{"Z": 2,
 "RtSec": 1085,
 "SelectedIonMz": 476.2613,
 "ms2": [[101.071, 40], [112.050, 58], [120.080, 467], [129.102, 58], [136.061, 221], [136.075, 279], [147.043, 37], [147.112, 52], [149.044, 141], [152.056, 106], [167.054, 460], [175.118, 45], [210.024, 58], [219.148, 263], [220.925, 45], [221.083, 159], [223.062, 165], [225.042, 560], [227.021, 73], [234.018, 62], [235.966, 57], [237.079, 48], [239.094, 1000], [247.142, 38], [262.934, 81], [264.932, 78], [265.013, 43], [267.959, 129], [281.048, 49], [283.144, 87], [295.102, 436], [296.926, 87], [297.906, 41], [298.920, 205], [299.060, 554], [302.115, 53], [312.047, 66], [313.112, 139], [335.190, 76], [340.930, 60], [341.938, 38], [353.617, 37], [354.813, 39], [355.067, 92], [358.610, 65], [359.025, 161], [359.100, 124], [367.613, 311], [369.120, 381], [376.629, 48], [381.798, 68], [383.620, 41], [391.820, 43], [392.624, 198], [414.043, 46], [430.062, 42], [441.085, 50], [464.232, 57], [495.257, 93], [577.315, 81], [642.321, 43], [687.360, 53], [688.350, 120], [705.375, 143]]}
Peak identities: 147.112 y1, 335.190 y3, 464.232 y4, 577.315 y5, 705.375 y6, 247.142 b2, 129.102 y1-H2O, 687.360 y6-H2O, 688.350 y6-NH3, 219.148 a2, 101.071 immonium Q, 120.080 immonium F
Best match: FVQLESTK
Chance of being right: 0.90
Chemical formula: C43H70N10O14 | Theoretical neutral mass: 950.5073 Da | Cleavages seen: 5 of 7 | Neutral mass: 950.508 Da | Order not fixed by the main ion series: F1-V2, S6-T7

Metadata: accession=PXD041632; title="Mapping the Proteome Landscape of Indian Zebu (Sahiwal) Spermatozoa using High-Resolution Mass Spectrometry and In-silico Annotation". This one is from Bos taurus. Global proteome profiling of spermatozoa from the Indian zebu cattle breed Sahiwal, aiming at a comprehensive catalogue of sperm proteins with sub-organellar and Gene Ontology annotation. Peptides were fractionated by high pH reversed-phase chromatography and analysed in duplicate; there are no comparison groups. Sample conditions: strain: Sahiwal; material: spermatozoa. Protein cleavage by trypsin. The spectra were recorded on maXis.